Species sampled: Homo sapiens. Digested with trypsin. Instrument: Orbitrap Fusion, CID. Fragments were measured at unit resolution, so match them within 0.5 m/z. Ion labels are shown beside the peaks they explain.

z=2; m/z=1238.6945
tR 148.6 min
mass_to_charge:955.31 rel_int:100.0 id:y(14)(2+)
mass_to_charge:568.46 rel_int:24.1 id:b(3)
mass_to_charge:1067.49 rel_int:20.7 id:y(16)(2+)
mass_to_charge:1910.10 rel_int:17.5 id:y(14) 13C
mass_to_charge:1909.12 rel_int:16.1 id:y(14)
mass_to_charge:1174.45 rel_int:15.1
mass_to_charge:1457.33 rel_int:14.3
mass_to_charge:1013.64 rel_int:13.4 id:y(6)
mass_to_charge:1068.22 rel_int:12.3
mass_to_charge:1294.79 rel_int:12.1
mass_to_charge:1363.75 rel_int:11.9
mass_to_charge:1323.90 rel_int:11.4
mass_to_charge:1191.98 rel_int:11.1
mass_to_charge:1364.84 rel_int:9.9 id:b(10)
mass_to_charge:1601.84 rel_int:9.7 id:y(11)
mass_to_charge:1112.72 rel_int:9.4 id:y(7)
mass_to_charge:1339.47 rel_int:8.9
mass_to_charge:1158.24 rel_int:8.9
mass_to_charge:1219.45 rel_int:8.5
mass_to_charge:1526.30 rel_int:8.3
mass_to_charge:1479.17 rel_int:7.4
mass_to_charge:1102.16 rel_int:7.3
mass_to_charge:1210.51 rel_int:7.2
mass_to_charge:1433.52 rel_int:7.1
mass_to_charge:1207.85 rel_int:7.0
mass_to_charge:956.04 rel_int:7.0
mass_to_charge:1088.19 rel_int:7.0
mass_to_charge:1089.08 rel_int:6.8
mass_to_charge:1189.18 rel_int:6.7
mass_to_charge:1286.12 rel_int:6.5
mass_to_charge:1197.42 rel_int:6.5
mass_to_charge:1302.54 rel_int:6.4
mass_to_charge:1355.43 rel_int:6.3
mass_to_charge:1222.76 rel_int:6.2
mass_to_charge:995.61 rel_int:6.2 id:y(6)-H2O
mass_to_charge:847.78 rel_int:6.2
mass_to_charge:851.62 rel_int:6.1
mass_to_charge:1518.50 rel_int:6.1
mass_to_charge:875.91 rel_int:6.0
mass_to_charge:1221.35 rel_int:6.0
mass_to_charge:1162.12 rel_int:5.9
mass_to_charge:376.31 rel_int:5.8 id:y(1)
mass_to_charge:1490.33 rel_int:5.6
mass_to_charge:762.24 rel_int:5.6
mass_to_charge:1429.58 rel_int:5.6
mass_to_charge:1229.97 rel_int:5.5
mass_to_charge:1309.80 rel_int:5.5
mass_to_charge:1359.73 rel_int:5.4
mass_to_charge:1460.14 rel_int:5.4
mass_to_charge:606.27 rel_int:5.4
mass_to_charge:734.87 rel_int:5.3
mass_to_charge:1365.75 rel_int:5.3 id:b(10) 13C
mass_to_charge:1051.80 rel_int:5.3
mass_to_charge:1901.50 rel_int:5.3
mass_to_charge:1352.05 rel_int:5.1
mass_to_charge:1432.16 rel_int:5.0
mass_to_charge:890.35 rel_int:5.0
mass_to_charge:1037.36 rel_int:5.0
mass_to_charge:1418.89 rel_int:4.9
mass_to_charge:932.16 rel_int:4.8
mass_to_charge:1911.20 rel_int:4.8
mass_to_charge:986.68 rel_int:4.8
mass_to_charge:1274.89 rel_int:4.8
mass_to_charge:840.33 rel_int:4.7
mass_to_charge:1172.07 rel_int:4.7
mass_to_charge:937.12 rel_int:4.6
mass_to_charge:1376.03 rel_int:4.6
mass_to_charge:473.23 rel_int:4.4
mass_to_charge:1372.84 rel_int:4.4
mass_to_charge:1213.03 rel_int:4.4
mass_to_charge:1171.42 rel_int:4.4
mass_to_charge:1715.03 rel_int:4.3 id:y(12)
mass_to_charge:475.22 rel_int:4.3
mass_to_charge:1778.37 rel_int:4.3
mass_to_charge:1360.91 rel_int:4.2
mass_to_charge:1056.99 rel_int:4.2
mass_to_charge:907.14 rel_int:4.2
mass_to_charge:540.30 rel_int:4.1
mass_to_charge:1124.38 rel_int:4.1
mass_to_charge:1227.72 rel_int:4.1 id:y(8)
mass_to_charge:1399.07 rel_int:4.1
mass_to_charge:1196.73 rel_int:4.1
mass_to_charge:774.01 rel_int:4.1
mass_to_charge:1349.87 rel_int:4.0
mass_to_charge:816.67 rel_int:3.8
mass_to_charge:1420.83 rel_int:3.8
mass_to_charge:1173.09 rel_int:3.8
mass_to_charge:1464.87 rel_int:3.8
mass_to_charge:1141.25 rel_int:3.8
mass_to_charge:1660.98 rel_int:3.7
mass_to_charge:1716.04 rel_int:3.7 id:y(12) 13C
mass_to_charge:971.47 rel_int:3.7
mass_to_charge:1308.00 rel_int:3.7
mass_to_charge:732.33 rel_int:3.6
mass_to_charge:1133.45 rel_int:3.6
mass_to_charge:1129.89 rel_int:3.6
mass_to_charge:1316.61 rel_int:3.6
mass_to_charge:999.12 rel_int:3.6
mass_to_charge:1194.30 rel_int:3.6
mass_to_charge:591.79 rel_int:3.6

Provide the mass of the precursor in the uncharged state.
2475.374 Da, which is the difference m/z − 1.00728 multiplied by 2.

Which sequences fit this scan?
1. [TMT6plex]-LPQPPIC[Carbamidomethyl]TIDVYMIMVK[TMT6plex]: 99%

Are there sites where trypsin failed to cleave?
No, none.

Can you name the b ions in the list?
b3 and b10.

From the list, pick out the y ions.
y1, y6, y7, y8, y11, y12, y14 and y16.

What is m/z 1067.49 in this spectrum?
At m/z 1067.49: y(16)(2+), corresponding to the last 16 residues (PQPPICTIDVYMIMVK), charge 2+.